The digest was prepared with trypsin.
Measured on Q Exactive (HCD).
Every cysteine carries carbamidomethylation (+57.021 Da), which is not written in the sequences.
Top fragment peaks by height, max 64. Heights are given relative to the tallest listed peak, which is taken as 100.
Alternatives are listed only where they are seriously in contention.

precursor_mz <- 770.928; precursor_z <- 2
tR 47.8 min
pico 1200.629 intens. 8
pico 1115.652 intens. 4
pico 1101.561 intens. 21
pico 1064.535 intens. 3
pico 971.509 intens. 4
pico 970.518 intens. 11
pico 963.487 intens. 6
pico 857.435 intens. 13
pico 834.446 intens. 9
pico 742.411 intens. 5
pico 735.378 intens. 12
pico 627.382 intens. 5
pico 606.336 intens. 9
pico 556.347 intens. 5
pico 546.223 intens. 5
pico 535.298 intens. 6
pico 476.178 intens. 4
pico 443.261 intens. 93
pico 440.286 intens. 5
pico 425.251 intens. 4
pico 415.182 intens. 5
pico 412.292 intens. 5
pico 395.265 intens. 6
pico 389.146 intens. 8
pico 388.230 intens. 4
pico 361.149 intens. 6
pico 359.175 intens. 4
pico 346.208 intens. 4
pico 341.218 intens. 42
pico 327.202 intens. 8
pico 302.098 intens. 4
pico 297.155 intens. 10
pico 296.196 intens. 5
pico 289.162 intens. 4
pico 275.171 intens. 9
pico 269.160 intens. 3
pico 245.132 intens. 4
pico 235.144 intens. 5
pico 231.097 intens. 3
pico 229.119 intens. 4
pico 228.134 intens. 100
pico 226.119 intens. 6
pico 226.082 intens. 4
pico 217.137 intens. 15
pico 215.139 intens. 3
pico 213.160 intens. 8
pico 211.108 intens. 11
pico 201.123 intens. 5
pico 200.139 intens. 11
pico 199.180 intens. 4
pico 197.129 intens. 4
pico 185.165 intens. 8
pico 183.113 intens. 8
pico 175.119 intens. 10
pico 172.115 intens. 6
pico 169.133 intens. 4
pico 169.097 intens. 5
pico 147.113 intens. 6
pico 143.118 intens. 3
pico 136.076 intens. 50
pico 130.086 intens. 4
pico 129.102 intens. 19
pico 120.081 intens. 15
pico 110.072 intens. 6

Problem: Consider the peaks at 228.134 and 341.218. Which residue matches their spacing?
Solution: The gap amounts to 113.084; the matching residue is leucine or isoleucine (L/I) at residue mass 113.084.

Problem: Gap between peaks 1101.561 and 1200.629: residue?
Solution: That is a gap of 99.068, so it matches valine (V) (residue mass 99.068).

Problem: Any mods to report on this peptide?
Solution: Negative.

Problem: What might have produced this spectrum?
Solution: LNLVMLDDAIPAGAK [very strong]

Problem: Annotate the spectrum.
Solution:
mz,ion
228.13,b2
443.26,y5
341.22,b3
1101.56,y11
129.10,y1-H2O
217.14,int ML-CO
857.44,y9
200.14,a2
970.52,y10
211.11,b2-NH3
297.16,int PAGA
275.17,y3
1200.63,y12
185.17,int LV-CO
327.20,int NLV
213.16,int LV
147.11,y1
226.12,int PAG
627.38,y7
556.35,y6
415.18,int LDDA
440.29,b4
201.12,y2-NH3
169.10,int PA
742.41,y8
412.29,a4
130.09,y1-NH3
302.10,int DDA
245.13,int ML
346.21,y4
229.12,int LD

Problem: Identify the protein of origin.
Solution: Methionine--tRNA ligase (ROSINTL182_08384, C7GEN2), residues 135 to 149; it is shared, with other genes numbering 3.

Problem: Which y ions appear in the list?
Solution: y1, y3, y4, y5, y6, y7, y8, y9, y10, y11 and y12.